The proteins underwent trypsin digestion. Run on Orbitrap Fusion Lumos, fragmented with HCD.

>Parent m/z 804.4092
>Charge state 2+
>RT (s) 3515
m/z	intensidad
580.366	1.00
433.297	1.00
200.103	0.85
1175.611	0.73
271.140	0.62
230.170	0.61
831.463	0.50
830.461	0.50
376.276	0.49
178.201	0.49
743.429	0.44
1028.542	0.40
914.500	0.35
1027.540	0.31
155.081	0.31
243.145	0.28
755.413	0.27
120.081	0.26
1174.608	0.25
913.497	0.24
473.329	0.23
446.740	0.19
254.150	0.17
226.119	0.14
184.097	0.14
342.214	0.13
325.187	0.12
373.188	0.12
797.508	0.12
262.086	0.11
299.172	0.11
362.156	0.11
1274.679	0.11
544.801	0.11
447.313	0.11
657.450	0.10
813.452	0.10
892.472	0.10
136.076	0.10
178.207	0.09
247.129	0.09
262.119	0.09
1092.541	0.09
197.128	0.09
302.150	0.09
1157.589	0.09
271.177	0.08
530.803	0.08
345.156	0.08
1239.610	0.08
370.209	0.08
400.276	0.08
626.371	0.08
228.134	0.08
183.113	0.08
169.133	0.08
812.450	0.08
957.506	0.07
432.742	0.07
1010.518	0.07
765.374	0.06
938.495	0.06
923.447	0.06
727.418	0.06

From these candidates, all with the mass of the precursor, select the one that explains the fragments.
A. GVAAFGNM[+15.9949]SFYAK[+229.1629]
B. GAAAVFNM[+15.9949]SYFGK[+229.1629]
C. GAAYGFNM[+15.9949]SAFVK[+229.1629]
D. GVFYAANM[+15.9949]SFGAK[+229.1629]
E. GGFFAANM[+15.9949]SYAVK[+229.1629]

GAAAVFNM[+15.9949]SYFGK[+229.1629] (B). The matched b and y ions number 4 for A, 8 for B, 2 for C, 2 for D and 2 for E.

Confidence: 0.99
Annotated peaks: 120.08 [imm(F)], 136.08 [imm(Y)], 200.10 [b3], 230.17 [cleaved tag], 243.15 [a4], 271.14 [b4], 342.21 [a5], 370.21 [b5], 376.28 [y1], 433.30 [y2], 580.37 [y3], 743.43 [y4], 812.45 [y5-H2O], 830.46 [y5], 831.46 [y5 isotope], 913.50 [y6-CH4SO], 1027.54 [y7-CH4SO], 1174.61 [y8-CH4SO]